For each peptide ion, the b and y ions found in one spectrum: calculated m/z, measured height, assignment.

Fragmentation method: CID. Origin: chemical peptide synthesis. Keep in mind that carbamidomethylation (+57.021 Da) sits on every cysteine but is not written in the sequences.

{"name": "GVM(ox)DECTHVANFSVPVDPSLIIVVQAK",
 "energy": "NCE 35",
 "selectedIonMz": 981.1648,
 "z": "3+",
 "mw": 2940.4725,
 "data": {"689.9188": [999, "y13 2+"], "1378.8304": [932, "y13"], "782.3320": [460, "b14 2+"], "782.9691": [460, "y15 2+"], "1067.6823": [338, "y10"], "1563.6566": [324, "b14"], "949.0433": [322, "y18 2+"], "913.5247": [294, "y17 2+"], "1182.7092": [236, "y11"], "732.7977": [205, "b13 2+"], "1281.7777": [195, "y12"], "970.6295": [188, "y9"], "1564.9309": [186, "y15"], "1029.9484": [173, "b19 2+"], "770.5134": [153, "y7"], "830.8583": [140, "b15 2+"], "1230.4878": [125, "b11"], "739.4531": [122, "y14 2+"], "1086.4905": [114, "b20 2+"], "880.3925": [112, "b16 2+"], "946.3394": [108, "b8"], "856.5033": [104, "y16 2+"], "657.4294": [99, "y6"], "1197.6461": [99, "y22 2+"], "1298.6429": [99, "b24 2+"], "1116.4448": [96, "b10"], "544.3453": [81, "y5"], "1045.4077": [79, "b9"], "1377.5562": [78, "b12"], "883.5975": [76, "y8"], "1362.6722": [73, "b25 2+"], "998.5775": [69, "y19 2+"], "708.2327": [68, "b6"], "1319.6809": [67, "y24 2+"], "445.2769": [59, "y4"], "548.2021": [59, "b5"], "1199.5745": [57, "b22 2+"], "523.2075": [41, "b9 2+"], "1442.7328": [38, "y26 2+"], "558.7261": [34, "b10 2+"], "534.3448": [30, "y10 2+"], "442.3024": [30, "y8 2+"], "473.6733": [27, "b8 2+"], "1464.5883": [24, "b13"], "809.2804": [23, "b7"], "986.4324": [23, "b18 2+"], "641.3925": [17, "y12 2+"], "1711.9993": [16, "y16"], "1477.8988": [14, "y14"], "304.1326": [11, "b3"], "1759.7778": [10, "b16"], "346.2085": [5, "y3"], "1826.0422": [4, "y17"], "1897.0793": [3, "y18"]}}

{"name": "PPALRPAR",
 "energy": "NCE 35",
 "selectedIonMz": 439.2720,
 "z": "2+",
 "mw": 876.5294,
 "data": {"390.7456": [999, "y7 2+"], "343.2088": [403, "y3"], "175.1190": [253, "y1"], "342.2192": [252, "y6 2+"], "703.4250": [242, "b7"], "535.3351": [237, "b5"], "632.3879": [156, "b6"], "780.4839": [154, "y7"], "352.2161": [123, "b7 2+"], "379.2340": [108, "b4"], "306.7007": [95, "y5 2+"], "246.1561": [92, "y2"], "195.1128": [86, "b2"], "683.4311": [85, "y6"], "266.1499": [59, "b3"], "612.3940": [45, "y5"], "250.1586": [26, "y4 2+"], "499.3099": [18, "y4"], "268.1712": [13, "b5 2+"]}}

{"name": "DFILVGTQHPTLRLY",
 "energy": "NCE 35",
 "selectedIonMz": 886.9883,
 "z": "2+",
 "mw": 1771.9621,
 "data": {"762.4509": [999, "y6"], "1185.6375": [915, "y10"], "739.9094": [495, "b13 2+"], "899.5098": [454, "y7"], "796.4514": [400, "b14 2+"], "1011.5258": [398, "b9"], "1284.7059": [289, "y11"], "376.1867": [251, "b3"], "829.4749": [250, "y14 2+"], "489.2708": [182, "b4"], "1128.6160": [169, "y9"], "699.3986": [163, "y12 2+"], "642.8566": [154, "y11 2+"], "1027.5684": [144, "y8"], "755.9407": [123, "y13 2+"], "588.3392": [115, "b5"], "451.2664": [103, "y3"], "1397.7899": [102, "y12"], "593.3224": [99, "y10 2+"], "1322.7103": [78, "b12"], "263.1026": [73, "b2"], "665.3981": [67, "y5"], "564.3504": [67, "y4"], "746.4083": [58, "b7"], "645.3607": [33, "b6"], "1209.6262": [33, "b11"], "874.4669": [27, "b8"], "1108.5786": [19, "b10"], "605.3168": [18, "b11 2+"], "450.2585": [9, "y7 2+"], "1510.8740": [7, "y13"], "506.2665": [5, "b9 2+"], "1478.8114": [3, "b13"], "295.1652": [2, "y2"], "514.2878": [2, "y8 2+"], "661.8588": [1, "b12 2+"], "1591.8955": [1, "b14"]}}

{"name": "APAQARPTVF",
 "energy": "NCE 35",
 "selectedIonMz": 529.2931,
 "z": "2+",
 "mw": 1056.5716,
 "data": {"493.7745": [999, "y9 2+"], "446.7536": [867, "b9 2+"], "690.3933": [432, "y6"], "889.4890": [301, "y8"], "595.3311": [285, "b6"], "463.2551": [230, "y4"], "818.4519": [211, "y7"], "619.3562": [204, "y5"], "892.4999": [194, "b9"], "368.1928": [139, "b4"], "793.4315": [110, "b8"], "397.2194": [98, "b8 2+"], "439.2299": [92, "b5"], "445.2481": [91, "y8 2+"], "166.0863": [88, "y1"], "169.0972": [86, "b2"], "265.1547": [61, "y2"], "240.1343": [59, "b3"], "298.1692": [22, "b6 2+"], "409.7296": [19, "y7 2+"], "692.3839": [16, "b7"], "986.5418": [10, "y9"], "366.2024": [5, "y3"], "346.6956": [3, "b7 2+"], "310.1818": [2, "y5 2+"]}}

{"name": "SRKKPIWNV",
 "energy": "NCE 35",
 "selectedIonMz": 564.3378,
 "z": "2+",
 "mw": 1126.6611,
 "data": {"505.7983": [999, "b8 2+"], "448.7769": [528, "b7 2+"], "500.3304": [477, "b4"], "710.4672": [346, "b6"], "628.3453": [228, "y5"], "896.5465": [130, "b7"], "418.2085": [103, "y3"], "372.2354": [70, "b3"], "520.8218": [62, "y8 2+"], "232.1292": [58, "y2"], "756.4403": [48, "y6"], "378.7238": [37, "y6 2+"], "244.1404": [33, "b2"], "884.5353": [29, "y7"], "597.3831": [25, "b5"], "1010.5894": [12, "b8"], "299.1952": [5, "b5 2+"], "250.6688": [1, "b4 2+"]}}

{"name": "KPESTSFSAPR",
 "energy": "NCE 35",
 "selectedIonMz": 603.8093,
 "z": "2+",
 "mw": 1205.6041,
 "data": {"539.7618": [999, "y10 2+"], "1078.5164": [854, "y10"], "852.4210": [683, "y8"], "981.4636": [634, "y9"], "664.3413": [229, "y6"], "765.3890": [194, "y7"], "226.1550": [189, "b2"], "577.3093": [185, "y5"], "430.2408": [117, "y4"], "935.4469": [98, "b9"], "272.1423": [70, "b5 2+"], "272.1717": [70, "y2"], "355.1976": [63, "b3"], "343.2088": [54, "y3"], "543.2773": [51, "b5"], "442.2296": [33, "b4"], "864.4098": [32, "b8"], "777.3777": [31, "b7"], "1032.4996": [22, "b10"], "630.3093": [18, "b6"], "491.2354": [10, "y9 2+"], "175.1190": [9, "y1"], "426.7141": [9, "y8 2+"], "389.1925": [6, "b7 2+"], "383.1981": [4, "y7 2+"], "332.6743": [4, "y6 2+"], "289.1583": [2, "y5 2+"]}}

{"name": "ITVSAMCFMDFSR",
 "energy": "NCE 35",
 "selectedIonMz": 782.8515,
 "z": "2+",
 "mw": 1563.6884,
 "data": {"726.3094": [999, "y12 2+"], "1093.4264": [630, "y8"], "962.3859": [499, "y7"], "675.7856": [362, "y11 2+"], "1251.4955": [328, "y10"], "655.2868": [295, "y5"], "524.2463": [291, "y4"], "1164.4635": [230, "y9"], "802.3552": [221, "y6"], "409.2194": [138, "y3"], "910.4161": [121, "b8"], "1156.4835": [107, "b10"], "1350.5640": [100, "y11"], "603.3171": [98, "b6"], "472.2766": [96, "b5"], "626.2514": [95, "y10 2+"], "763.3477": [90, "b7"], "1303.5520": [83, "b11"], "582.7354": [72, "y9 2+"], "1041.4567": [70, "b9"], "262.1510": [70, "y2"], "547.2168": [67, "y8 2+"], "1390.5840": [38, "b12"], "401.2395": [36, "b4"], "314.2074": [19, "b3"], "1451.6116": [12, "y12"]}}

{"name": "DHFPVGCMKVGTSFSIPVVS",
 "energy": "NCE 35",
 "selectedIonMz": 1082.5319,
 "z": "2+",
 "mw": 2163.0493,
 "data": {"1030.0106": [999, "b19 2+"], "1763.8243": [542, "b16"], "1764.9023": [409, "y17"], "1025.0184": [323, "y19 2+"], "882.4158": [278, "b16 2+"], "882.9548": [278, "y17 2+"], "980.4764": [250, "b18 2+"], "401.2395": [187, "y4"], "956.4890": [172, "y18 2+"], "944.3753": [122, "b8"], "400.1616": [110, "b3"], "993.5251": [104, "y10"], "596.2827": [65, "b5"], "813.3348": [65, "b7"], "1171.5387": [64, "b10"], "936.5037": [57, "y9"], "1329.6078": [56, "b12"], "1563.7083": [53, "b14"], "782.3578": [48, "b14 2+"], "1511.7596": [44, "y14"], "1228.5602": [39, "b11"], "825.8738": [38, "b15 2+"], "1220.6885": [38, "y12"], "1568.7811": [35, "y15"], "653.3042": [35, "b6"], "834.4284": [33, "y16 2+"], "708.8235": [31, "b13 2+"], "1416.6399": [31, "b13"], "1072.4703": [28, "b9"], "756.3835": [27, "y14 2+"], "1351.7290": [27, "y13"], "835.4560": [27, "y8"], "1650.7404": [26, "b15"], "601.3555": [25, "y6"], "1667.8495": [18, "y16"], "514.3235": [17, "y5"], "676.3682": [17, "y13 2+"], "1911.9707": [16, "y18"], "748.4240": [14, "y7"], "497.2143": [10, "b4"], "586.2730": [9, "b10 2+"], "665.3076": [9, "b12 2+"], "1092.5935": [9, "y11"], "930.9422": [8, "b17 2+"], "1860.8772": [2, "b17"], "304.1867": [2, "y3"]}}

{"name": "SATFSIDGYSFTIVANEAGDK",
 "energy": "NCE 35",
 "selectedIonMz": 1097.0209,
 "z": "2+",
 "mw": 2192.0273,
 "data": {"1251.6216": [999, "y12"], "803.3893": [957, "y8"], "704.3210": [784, "y7"], "1017.5211": [552, "y10"], "1017.9864": [552, "y19 2+"], "1471.7063": [492, "y14"], "1586.7333": [422, "y15"], "1164.5895": [378, "y11"], "916.4734": [317, "y9"], "633.2839": [285, "y6"], "1414.6849": [158, "y13"], "942.4203": [149, "b9"], "1489.7209": [118, "b14"], "390.1983": [106, "y4"], "722.3356": [96, "b7"], "1390.6525": [91, "b13"], "1786.8494": [87, "y17"], "519.2409": [82, "y5"], "1699.8174": [80, "y16"], "1029.4524": [79, "b10"], "1560.7581": [64, "b15"], "1277.5685": [56, "b12"], "1803.8436": [51, "b17"], "607.3086": [50, "b6"], "893.9283": [47, "y17 2+"], "1053.5049": [41, "y20 2+"], "1176.5208": [39, "b11"], "1874.8807": [33, "b18"], "494.2245": [32, "b5"], "407.1925": [29, "b4"], "319.1612": [27, "y3"], "509.2642": [27, "y10 2+"], "779.3570": [21, "b8"], "1674.8010": [19, "b16"], "626.3144": [18, "y12 2+"], "736.3568": [13, "y14 2+"], "1933.9178": [11, "y18"], "850.4123": [10, "y16 2+"], "1931.9021": [5, "b19"], "582.7984": [2, "y11 2+"]}}